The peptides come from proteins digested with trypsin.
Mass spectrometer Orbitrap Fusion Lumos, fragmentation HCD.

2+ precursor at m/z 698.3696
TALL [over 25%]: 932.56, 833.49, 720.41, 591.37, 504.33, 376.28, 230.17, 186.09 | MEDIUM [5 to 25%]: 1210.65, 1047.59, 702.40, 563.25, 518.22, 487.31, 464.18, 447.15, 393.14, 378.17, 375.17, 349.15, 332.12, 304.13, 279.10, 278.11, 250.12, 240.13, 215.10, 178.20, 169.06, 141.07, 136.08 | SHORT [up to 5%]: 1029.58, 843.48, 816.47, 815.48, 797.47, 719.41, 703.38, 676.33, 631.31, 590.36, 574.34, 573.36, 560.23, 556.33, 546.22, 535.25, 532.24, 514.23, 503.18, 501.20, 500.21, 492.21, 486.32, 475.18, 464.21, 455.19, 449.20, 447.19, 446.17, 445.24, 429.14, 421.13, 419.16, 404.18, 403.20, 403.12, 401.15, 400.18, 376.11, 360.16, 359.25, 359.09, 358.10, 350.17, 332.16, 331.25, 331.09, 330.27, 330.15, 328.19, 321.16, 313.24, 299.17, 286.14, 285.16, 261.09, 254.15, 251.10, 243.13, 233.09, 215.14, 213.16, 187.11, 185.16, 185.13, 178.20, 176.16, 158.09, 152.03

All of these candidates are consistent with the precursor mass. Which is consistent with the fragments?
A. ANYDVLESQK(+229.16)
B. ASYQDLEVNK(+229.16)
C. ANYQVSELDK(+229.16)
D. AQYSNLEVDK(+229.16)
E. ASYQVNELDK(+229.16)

A, which is ANYDVLESQK(+229.16). b and y ions matched in the spectrum: 13 for A, 1 for B, 5 for C, 3 for D and 1 for E.

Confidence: very high
Peak identities:
- y5, 833.49
- y3, 591.37
- y4, 720.41
- y1, 376.28
- b2, 186.09
- whole tag, 230.17
- y2, 504.33
- y6, 932.56
- y7, 1047.59
- b4, 464.18
- y4-18, 702.40
- int YD, 279.10
- Y immonium, 136.08
- b4-17, 447.15
- b2-17, 169.06
- int NYD, 393.14
- int NY, 278.11
- int YDV, 378.17
- b3, 349.15
- y2-17, 487.31
- b5, 563.25
- b3-17, 332.12
- int NY-28, 250.12
- int DV, 215.10
- y8, 1210.65
- int DV-28, 187.11
- y5-18, 815.48
- int LE, 243.13
- int YD-28, 251.10
- a2, 158.09
- int NYDV, 492.21
- int VL-28, 185.16
- y4-17, 703.38
- y5-17, 816.47
- b5-17, 546.22
- y3-18, 573.36
- a5, 535.25
- y3-17, 574.34
- int VL, 213.16
- b4-18, 446.17
- int DVL, 328.19
- y7-18, 1029.58
- int LE-28, 215.14
- y2-18, 486.32
- y1-17, 359.25
- b6, 676.33
- a3, 321.16